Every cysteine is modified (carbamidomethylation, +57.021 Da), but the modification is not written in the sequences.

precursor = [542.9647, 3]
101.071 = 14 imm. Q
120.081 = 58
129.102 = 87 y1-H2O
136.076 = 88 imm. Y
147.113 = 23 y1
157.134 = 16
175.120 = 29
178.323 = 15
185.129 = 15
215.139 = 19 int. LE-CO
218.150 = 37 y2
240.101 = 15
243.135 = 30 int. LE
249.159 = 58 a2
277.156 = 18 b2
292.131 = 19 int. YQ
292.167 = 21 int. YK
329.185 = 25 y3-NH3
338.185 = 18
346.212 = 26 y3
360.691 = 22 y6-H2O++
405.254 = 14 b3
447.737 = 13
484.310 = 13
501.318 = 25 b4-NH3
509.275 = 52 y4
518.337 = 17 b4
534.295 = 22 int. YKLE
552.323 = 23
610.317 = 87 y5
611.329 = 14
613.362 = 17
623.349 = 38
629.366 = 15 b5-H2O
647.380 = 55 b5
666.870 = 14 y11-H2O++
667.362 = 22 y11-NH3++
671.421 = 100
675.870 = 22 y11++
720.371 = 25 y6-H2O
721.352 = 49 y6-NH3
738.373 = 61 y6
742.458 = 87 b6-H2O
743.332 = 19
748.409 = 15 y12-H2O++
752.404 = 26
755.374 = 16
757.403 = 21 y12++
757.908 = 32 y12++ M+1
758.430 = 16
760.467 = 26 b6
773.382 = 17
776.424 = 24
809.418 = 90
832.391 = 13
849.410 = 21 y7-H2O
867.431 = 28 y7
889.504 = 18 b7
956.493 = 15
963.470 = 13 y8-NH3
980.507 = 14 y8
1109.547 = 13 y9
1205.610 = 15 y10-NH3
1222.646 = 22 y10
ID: LYKLELEQTYQAK - very strong, 99%
Elemental formula: C75H119N17O23; Precursor error: +3.6 ppm; Share of listed intensity explained: 68%; Backbone bonds with an ion: 12 of 12; Order not fixed by the main ion series: none

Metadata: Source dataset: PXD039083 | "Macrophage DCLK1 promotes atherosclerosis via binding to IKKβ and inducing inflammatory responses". The sample under study is from Homo sapiens. Sample details: strain: HEK293T; material: cell lysate immunoprecipitate; genotype: Flag-DCLK1 overexpression; extract: co-immunoprecipitation. Proteolysis was carried out with trypsin. Fragmentation: HCD; instrument: Q Exactive Plus.